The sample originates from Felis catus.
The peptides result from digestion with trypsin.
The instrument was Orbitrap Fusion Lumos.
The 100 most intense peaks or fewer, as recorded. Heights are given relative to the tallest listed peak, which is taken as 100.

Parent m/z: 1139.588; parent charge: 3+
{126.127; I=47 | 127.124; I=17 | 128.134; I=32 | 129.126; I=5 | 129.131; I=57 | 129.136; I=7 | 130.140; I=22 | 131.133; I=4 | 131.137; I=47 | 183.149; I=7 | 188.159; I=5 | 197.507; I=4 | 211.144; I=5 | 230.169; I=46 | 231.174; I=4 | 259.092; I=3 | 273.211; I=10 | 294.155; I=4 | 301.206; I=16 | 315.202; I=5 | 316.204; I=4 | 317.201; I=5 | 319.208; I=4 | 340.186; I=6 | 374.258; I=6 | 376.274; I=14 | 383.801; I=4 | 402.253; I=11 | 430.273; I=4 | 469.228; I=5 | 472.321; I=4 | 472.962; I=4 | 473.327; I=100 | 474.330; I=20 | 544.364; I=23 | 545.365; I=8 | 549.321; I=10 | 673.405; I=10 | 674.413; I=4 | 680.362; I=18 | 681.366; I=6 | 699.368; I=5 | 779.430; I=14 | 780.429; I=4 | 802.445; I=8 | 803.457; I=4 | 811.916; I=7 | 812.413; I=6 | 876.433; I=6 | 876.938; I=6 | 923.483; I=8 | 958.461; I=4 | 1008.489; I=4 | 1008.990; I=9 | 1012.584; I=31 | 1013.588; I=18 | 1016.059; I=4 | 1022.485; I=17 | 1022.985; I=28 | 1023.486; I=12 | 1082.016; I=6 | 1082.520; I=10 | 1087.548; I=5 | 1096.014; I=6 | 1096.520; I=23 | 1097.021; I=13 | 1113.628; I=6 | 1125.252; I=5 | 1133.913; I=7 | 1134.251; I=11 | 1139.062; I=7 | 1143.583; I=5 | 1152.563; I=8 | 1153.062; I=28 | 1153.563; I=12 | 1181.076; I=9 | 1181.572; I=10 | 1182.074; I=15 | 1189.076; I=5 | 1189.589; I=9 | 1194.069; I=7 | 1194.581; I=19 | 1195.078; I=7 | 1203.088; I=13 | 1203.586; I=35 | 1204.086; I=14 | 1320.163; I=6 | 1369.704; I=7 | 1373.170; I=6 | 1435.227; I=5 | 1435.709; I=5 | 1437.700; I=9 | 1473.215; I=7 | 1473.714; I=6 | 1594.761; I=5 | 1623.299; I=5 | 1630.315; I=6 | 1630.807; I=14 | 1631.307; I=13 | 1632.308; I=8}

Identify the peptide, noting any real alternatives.
[+229.1629]-ATFMVGSYGPRPEEYEFLTPIEEAPK[+229.1629] (99%)

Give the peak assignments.
473.33 y2 | 129.13 reporter ion | 126.13 reporter ion | 131.14 reporter ion | 230.17 tag ion | 1203.59 b19++ isotope | 128.13 reporter ion | 1012.58 y7 | 1022.99 b16++ isotope | 544.36 y3 | 130.14 reporter ion | 474.33 y2 isotope | 1194.58 b19-NH3++ | 680.36 b4 | 1013.59 y7 isotope | 127.12 reporter ion | 1022.49 b16++ | 301.21 b1 | 779.43 b5 | 376.27 y1 | 1204.09 b19++ 2nd isotope | 1203.09 b19++ | 1023.49 b16++ 2nd isotope | 1134.25 parent-NH3+++ isotope | 402.25 b2 | 673.41 y4 | 273.21 a1 | 549.32 b3 | 802.45 y5 | 923.48 b7 | 545.37 y3 isotope | 1152.56 b18++ | 1194.07 b19-H2O++ | 1195.08 b19-NH3++ isotope | 811.92 b13++ | 129.14 reporter ion | 183.15 internal PI-CO | 1133.91 parent-NH3+++ | 1113.63 y8 | 340.19 internal PIE | 812.41 b13++ isotope | 876.43 b14++ | 876.94 b14++ isotope | 1096.01 b17++ | 681.37 b4 isotope | 374.26 a2 | 469.23 internal PIEE | 211.14 internal PI | 129.13 reporter ion | 780.43 b5 isotope | 131.13 reporter ion | 674.41 y4 isotope | 231.17 tag ion isotope | 259.09 internal EE

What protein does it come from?
Rho GDP dissociation inhibitor beta (ARHGDIB, A0ABI7ZW65), residues 177 to 202.

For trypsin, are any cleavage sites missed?
No site was missed.

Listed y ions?
y1, y2, y3, y4, y5, y7 and y8.

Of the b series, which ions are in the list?
b1, b2, b3, b4, b5, b7, b13, b14, b16, b17, b18 and b19.